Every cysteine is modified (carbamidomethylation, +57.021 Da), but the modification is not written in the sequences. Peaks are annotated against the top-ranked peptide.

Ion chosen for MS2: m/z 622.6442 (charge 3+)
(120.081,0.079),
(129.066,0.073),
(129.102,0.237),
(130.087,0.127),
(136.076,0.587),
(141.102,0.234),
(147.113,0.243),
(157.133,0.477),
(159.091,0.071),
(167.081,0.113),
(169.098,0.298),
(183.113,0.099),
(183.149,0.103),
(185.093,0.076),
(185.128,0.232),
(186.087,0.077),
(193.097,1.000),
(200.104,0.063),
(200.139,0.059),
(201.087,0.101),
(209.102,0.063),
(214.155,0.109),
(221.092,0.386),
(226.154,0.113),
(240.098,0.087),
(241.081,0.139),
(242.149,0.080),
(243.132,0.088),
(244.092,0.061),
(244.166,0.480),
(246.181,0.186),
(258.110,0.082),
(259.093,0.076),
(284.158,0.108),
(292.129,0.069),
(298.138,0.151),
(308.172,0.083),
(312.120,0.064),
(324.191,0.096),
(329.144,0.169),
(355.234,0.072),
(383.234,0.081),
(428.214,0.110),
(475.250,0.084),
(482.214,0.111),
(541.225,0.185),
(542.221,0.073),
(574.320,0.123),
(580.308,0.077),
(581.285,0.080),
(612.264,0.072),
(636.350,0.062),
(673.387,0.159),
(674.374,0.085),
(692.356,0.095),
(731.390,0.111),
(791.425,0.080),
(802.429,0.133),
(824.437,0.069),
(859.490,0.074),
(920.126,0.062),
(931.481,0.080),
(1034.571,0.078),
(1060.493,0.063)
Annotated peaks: {"y1+ +K": 147.113, "y2+ +P": 244.166, "y7+": 824.437, "y9+ +PI": 1034.571, "b2+ +GY": 221.092, "b3+ +A": 292.129, "y1-H2O+": 129.102, "y1-NH3+": 130.087, "y2-H2O+": 226.154, "a2+": 193.097, "internal-PAE": 298.138, "internal-HAV": 308.172, "internal-AEQ": 329.144, "internal-SWHA": 482.214, "internal-PAEQD": 541.225, "internal-PISWHA": 692.356, "Y immonium": 136.076, "W immonium": 159.091}
Call: GYAPAEQDPISWHAVPK - very likely, 90%
Modifications: none | Elemental formula: C86H124N22O25 | Theoretical neutral mass: 1864.9108 Da | Bonds covered: 6 of 16 | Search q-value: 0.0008 | Protein: 1-deoxy-D-xylulose-5-phosphate synthase (dxs, B4EU31) | Location: 287-303
Probably co-isolated: QIVANAGEEPSVVVNDVK/3 at m/z 623.33, with b2+ 242.149, y2+ 246.181, y4+ 475.250, y5+ 574.320, y6+ 673.387, y8+ 859.490

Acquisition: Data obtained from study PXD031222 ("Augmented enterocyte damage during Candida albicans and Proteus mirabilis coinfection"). Species in the dataset: Candida albicans and Proteus mirabilis HI4320. Experimental condition: strain: HI4320; medium: KBM cell culture medium; treatment: none (unconditioned medium); time: 5 h. Digestion was done with trypsin. The instrument used was Q Exactive HF.